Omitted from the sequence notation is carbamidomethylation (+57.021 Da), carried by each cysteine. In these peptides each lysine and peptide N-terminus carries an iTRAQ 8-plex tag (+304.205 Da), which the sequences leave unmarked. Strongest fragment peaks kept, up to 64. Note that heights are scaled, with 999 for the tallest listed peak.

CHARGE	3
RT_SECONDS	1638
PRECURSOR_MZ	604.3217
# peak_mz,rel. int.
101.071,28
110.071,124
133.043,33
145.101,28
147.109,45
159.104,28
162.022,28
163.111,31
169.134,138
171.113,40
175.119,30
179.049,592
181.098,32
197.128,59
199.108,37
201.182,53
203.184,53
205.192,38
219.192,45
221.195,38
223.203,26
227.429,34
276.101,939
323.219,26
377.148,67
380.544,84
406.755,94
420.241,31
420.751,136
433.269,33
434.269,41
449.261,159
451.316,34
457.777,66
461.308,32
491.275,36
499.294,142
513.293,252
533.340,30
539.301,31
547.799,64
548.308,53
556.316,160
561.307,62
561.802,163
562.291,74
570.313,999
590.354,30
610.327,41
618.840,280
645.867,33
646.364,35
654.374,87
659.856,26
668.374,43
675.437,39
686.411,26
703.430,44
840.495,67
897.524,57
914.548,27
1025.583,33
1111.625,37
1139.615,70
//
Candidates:
1. RELHGQNPVVTPC [99%]
Modified residues: only the fixed ones | Elemental formula: C70[13C]7H127N24[15N]O23S | Backbone bonds with an ion: 12 of 12 | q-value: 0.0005 | Neutral mass: 1809.943 Da | Cleavage: one end was not made by the enzyme | Stretches of unproven order: none
Matched peaks:
Imm-Q: 101.071
Imm-H: 110.071
Imm-C(cam): 133.043
PV-CO internal: 169.134
TP-CO internal: 171.113
y1: 179.049
TP-H2O internal: 181.098
PV internal: 197.128
TP internal: 199.108
y2: 276.101
y3: 377.148
b4 2+: 420.751
b5 2+: 449.261
b1: 461.308
b6 2+: 513.293
b7-H2O 2+: 561.307
b7-NH3 2+: 561.802
b7 2+: 570.313
b2: 590.354
b8-NH3 2+: 610.327
b8 2+: 618.840
b9-NH3 2+: 659.856
b9 2+: 668.374
a3: 675.437
b3-NH3: 686.411
b3: 703.430
b4: 840.495
b5: 897.524
b6: 1025.583
a7: 1111.625
b7: 1139.615

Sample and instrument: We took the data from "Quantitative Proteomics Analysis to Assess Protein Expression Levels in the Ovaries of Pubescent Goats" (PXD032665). The sample comes from Capra hircus. Sample details: strain: Anhui white goat; material: ovary; itraq mix: prepubertal and pubertal ovaries. Enzymatic digestion was performed using trypsin. Note that the instrument was Q Exactive HF.